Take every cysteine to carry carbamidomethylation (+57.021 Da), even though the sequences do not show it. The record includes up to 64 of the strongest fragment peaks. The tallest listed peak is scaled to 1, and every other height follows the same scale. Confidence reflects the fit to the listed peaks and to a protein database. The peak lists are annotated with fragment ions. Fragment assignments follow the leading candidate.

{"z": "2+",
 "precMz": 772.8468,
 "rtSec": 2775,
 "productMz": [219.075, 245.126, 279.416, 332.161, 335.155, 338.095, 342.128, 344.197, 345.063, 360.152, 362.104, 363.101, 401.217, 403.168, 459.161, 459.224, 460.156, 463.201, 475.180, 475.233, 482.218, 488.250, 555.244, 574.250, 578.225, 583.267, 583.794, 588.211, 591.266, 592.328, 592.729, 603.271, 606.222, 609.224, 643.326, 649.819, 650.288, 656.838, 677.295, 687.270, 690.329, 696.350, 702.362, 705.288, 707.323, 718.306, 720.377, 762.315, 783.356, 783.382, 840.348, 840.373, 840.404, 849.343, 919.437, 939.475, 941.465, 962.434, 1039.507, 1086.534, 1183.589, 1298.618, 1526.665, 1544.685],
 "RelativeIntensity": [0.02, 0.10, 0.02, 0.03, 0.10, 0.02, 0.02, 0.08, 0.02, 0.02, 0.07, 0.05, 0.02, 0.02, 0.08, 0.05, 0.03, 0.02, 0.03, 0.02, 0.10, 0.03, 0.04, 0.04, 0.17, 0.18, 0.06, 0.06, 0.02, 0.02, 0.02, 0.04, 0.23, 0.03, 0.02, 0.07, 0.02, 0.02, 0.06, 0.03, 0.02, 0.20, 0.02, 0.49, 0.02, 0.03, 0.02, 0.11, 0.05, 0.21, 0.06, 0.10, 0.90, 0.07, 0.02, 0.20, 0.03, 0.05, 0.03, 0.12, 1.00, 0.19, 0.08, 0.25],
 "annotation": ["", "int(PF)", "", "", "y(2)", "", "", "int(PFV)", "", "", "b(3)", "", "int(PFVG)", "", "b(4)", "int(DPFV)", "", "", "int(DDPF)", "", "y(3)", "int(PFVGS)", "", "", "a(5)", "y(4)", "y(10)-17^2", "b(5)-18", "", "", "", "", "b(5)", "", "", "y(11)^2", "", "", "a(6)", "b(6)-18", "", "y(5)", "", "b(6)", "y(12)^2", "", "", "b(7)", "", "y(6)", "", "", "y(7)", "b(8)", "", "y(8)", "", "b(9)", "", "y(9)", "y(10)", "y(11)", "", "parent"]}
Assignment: MDDPFVGSLTFCR (secure, 99%)
Elemental formula: C67H101N17O21S2
Monoisotopic mass: 1543.6799 Da
Precursor neutral mass: 1543.679 Da
Termini: one end was not made by the enzyme
Order not shown by the fragments: C12-R13

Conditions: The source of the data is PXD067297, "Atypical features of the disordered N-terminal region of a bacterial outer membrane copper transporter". Material from Caulobacter vibrioides NA1000 was analysed. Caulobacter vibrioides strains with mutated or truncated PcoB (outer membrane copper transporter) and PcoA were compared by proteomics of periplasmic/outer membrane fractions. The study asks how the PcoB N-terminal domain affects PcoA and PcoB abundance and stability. Sample details: strain: NA1000; medium: PYE. Protease for the digest: trypsin. The data come from timsTOF Pro.